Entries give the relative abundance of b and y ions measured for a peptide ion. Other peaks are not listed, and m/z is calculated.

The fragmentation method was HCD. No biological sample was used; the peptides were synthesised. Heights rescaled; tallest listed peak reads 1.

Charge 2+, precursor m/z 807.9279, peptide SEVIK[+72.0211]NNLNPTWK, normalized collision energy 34
217.082=1.000 = b2
531.293=0.853 = y4
316.150=0.651 = b3
986.505=0.525 = y8
1186.621=0.517 = y9
645.336=0.245 = y5
333.192=0.233 = y2
1299.706=0.185 = y10
872.462=0.175 = y7
147.113=0.157 = y1
429.234=0.139 = b4
758.420=0.094 = y6
434.240=0.084 = y3
1398.774=0.040 = y11
593.814=0.038 = y9++
1282.664=0.035 = b11
629.350=0.032 = b5
970.520=0.031 = b8
743.393=0.023 = b6

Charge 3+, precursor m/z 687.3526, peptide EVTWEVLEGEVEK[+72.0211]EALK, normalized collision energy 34
789.435=1.000 = y6
660.393=0.510 = y5
888.504=0.477 = y7
147.113=0.473 = y1
1074.568=0.467 = y9
229.118=0.385 = b2
330.166=0.310 = b3
516.245=0.267 = b4
1203.610=0.249 = y10
460.277=0.247 = y4
645.288=0.226 = b5
331.234=0.224 = y3
260.197=0.186 = y2
744.356=0.174 = b6
444.755=0.083 = y7++
1316.694=0.069 = y11

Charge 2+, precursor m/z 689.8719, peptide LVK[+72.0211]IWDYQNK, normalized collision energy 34
853.384=1.000 = y6
413.276=0.833 = b3
966.468=0.616 = y7
1166.584=0.453 = y8
552.278=0.423 = y4
667.305=0.290 = y5
261.156=0.271 = y2
213.160=0.186 = b2
389.214=0.151 = y3
147.113=0.125 = y1
1265.652=0.042 = y9
526.360=0.034 = b4
583.796=0.028 = y8++
827.466=0.020 = b6

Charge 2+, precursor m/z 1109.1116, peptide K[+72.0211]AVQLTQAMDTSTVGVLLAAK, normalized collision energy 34
371.229=1.000 = b3
272.160=0.907 = b2
147.113=0.694 = y1
671.445=0.390 = y7
499.287=0.388 = b4
289.187=0.284 = y3
515.355=0.266 = y5